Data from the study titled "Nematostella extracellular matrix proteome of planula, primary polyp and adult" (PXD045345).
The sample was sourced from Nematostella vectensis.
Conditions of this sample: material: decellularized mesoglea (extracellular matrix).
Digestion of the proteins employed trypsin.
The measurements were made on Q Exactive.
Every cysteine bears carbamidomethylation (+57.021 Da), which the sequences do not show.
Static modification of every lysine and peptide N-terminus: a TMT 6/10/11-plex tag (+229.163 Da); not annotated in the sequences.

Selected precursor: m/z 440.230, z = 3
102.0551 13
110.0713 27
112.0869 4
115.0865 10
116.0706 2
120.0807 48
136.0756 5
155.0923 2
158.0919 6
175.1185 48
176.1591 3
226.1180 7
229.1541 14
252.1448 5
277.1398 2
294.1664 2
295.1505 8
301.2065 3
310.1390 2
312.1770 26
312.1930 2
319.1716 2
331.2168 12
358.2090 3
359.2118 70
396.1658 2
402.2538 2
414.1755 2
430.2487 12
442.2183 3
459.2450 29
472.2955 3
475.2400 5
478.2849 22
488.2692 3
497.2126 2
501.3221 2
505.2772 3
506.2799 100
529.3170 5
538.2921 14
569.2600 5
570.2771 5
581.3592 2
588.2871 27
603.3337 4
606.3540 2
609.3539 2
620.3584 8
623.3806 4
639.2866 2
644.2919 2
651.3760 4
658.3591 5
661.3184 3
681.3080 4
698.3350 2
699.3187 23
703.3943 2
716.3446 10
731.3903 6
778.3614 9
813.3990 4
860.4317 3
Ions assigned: [(506.2799, "b2"), (359.2118, "b1"), (175.1185, "y1"), (120.0807, "F immonium"), (459.2450, "y3"), (588.2871, "y4"), (110.0713, "H immonium"), (312.1770, "y2"), (699.3187, "y5-NH3"), (478.2849, "a2"), (102.0551, "E immonium"), (331.2168, "a1"), (716.3446, "y5"), (295.1505, "y2-NH3"), (226.1180, "int(PQ)"), (731.3903, "b4"), (158.0919, "y1-NH3"), (570.2771, "y4-H2O"), (112.0869, "R-NH3 immonium"), (813.3990, "y6"), (603.3337, "b3"), (442.2183, "y3-NH3"), (488.2692, "b2-H2O"), (860.4317, "b5"), (703.3943, "a4"), (414.1755, "int(EFH)"), (294.1664, "y2-H2O"), (698.3350, "y5-H2O"), (396.1658, "int(EFH-H2O)"), (639.2866, "int(PQEFH)")]
Leading candidate: EFPQEFHR
Confidence: secure
Modifications: only the fixed ones | Molecular formula: C58[13C]4H88N15[15N]O16 | Cleavages seen: 7 of 7 | Protein match: Potassium channel domain-containing protein (NEMVEDRAFT_v1g218492, A7SWC0) | Residues: 171-178 | Organism: Nematostella vectensis